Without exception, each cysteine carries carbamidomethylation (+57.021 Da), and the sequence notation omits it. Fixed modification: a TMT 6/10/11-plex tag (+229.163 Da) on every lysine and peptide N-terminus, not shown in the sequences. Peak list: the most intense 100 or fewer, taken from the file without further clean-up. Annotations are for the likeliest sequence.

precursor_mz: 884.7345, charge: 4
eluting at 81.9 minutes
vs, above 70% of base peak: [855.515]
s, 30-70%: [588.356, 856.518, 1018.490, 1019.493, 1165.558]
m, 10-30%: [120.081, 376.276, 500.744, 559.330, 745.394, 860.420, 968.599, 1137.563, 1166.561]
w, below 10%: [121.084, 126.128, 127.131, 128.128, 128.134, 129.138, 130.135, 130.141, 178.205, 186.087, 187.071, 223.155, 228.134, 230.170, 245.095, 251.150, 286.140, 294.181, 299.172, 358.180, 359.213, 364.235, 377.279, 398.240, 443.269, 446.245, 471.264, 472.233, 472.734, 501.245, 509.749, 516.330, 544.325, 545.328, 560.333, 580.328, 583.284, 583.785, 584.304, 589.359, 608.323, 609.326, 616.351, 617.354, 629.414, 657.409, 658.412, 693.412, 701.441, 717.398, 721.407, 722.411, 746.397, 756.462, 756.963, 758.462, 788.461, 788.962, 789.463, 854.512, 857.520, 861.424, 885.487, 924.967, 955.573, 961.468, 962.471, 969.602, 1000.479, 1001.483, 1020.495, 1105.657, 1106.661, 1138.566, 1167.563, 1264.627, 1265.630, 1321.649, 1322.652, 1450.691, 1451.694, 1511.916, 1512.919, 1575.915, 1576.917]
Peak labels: y1 376.276; y3 588.356; y4 701.441; y5 758.462; y6 855.515; y7 968.599; y8 1105.657; y12 1575.915; y12(2+) 788.461; b1 359.213; b2 446.245; b3 559.330; b4 616.351; b5 745.394; b6 860.420; b7 961.468; b8 1018.490; b9 1165.558; b10 1264.627; b11 1321.649; b12 1450.691; y8-H2O(2+) 544.325; y10-H2O(2+) 657.409; y12-CH4SO 1511.916; y12-CH4SO(2+) 756.462; b8-H2O 1000.479; a5 717.398; a9 1137.563; internal NA 186.087; internal GE 187.071; internal LH-CO 223.155; internal LN 228.134; internal PM(ox) 245.095; internal LH 251.150; internal VGE 286.140; internal LNA 299.172; internal IPM(ox) 358.180; internal LLH 364.235; internal VLNA 398.240; internal IPM(ox)L 471.264; internal PM(ox)LLH 608.323; internal PM(ox)LLHI 721.407; Imm-F 120.081; cleaved tag 230.170; reporter ion 126.128; reporter ion 127.131; reporter ion 128.128; reporter ion 128.134; reporter ion 129.138; reporter ion 130.135; reporter ion 130.141; Imm-F iso1 121.084; y1 iso1 377.279; b3 iso1 560.333; y3 iso1 589.359; internal PM(ox)LLH iso1 609.326; b4 iso1 617.354; internal PM(ox)LLHI iso1 722.411; b5 iso1 746.397; y12-CH4SO(2+) iso1 756.963; y12(2+) iso1 788.962; y12(2+) iso2 789.463; y6 iso1 856.518; y6 iso2 857.520; b6 iso1 861.424; b7 iso1 962.471; y7 iso1 969.602; b8-H2O iso1 1001.483; b8 iso1 1019.493; b8 iso2 1020.495; y8 iso1 1106.661; a9 iso1 1138.566; b9 iso1 1166.561; b9 iso2 1167.563; b10 iso1 1265.630; b11 iso1 1322.652; b12 iso1 1451.694; y12-CH4SO iso1 1512.919; y12 iso1 1576.917
Possible identities:
#1 ESLGEDTGFVGEVLNAIPM(ox)LLHIPGLPDK	very strong
Molecular formula: C154[13C]8H261N35[15N]2O48S
Calculated mass: 3534.9050 Da
Precursor mass error: +1.1 ppm
Source protein: Cytochrome P450 2D26 (Cyp2d26, Q8CIM7)
Location: 214-242
Species: Mus musculus
Precursor neutral mass: 3534.909 Da
Residues the ladder does not order: V13-I17, P18-L21, P27-D28

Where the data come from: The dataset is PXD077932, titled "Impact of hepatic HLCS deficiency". Organism(s): Mus musculus. Sample conditions: run type: fraction series; material: liver; genotype: Hlcs floxed; time: 24 h fasted; tmt mix: eGFP-injected control and iCre-injected Hlcs liver knockout; fraction: 11. Digested with trypsin. Instrument used: Orbitrap Fusion Lumos. Fragmentation used: HCD.